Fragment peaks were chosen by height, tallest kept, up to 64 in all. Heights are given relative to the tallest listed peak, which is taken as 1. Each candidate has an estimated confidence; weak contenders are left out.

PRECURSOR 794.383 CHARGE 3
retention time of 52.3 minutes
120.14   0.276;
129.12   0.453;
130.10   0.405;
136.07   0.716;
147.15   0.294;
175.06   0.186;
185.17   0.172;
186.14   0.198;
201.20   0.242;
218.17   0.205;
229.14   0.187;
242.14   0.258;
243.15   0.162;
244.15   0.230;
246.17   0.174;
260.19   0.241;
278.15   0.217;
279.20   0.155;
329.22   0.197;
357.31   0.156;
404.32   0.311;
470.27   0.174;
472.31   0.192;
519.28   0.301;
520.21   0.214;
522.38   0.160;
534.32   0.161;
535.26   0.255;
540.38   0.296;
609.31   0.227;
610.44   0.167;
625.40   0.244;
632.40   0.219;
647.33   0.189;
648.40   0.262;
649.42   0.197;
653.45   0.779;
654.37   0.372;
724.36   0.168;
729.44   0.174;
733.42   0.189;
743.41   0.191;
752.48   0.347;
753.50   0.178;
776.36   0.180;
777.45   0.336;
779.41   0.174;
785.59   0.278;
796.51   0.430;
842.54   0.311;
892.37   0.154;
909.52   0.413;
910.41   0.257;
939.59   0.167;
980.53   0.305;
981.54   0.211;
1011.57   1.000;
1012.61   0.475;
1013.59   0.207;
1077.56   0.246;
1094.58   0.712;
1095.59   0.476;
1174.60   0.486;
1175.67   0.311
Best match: GRDPNIVGSDYINANYLDGEAK
Estimated probability: 99%
Alternative assignments: none found
Intensity explained: 59%
Protein match: protein-tyrosine-phosphatase (A0A913X3Y5)
Protein's organism: Exaiptasia diaphana
Order taken from the database: G1-D3, P4-N5, G8-S9, N15-Y16, G19-E20
Explained peaks:
y1: 147.15
y2: 218.17
y4: 404.32
y5: 519.28
y5 2+: 260.19
y6: 632.40
y8: 909.52
y9: 980.53
y10: 1094.58
y13 2+: 743.41
b3: 329.22
b5: 540.38
b6: 653.45
b7: 752.48
b10: 1011.57
b11: 1174.60
y1-H2O: 129.12
y2-NH3: 201.20
y10-NH3: 1077.56
b5-H2O: 522.38
a2: 186.14
a6: 625.40
immonium Y: 136.07
b6 isotope: 654.37
b7 isotope: 753.50
y8 isotope: 910.41
y9 isotope: 981.54
b10 isotope: 1012.61
y10 isotope: 1095.59
b11 isotope: 1175.67

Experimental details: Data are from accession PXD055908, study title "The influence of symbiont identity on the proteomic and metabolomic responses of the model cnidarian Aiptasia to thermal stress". Species of origin: Exaiptasia diaphana. Recorded for this sample: material: host tissue fraction (symbionts removed). Digestion was done with trypsin. Fragmentation was carried out by HCD, with Orbitrap Fusion Lumos as the instrument. Fragment tolerance: 0.5 m/z.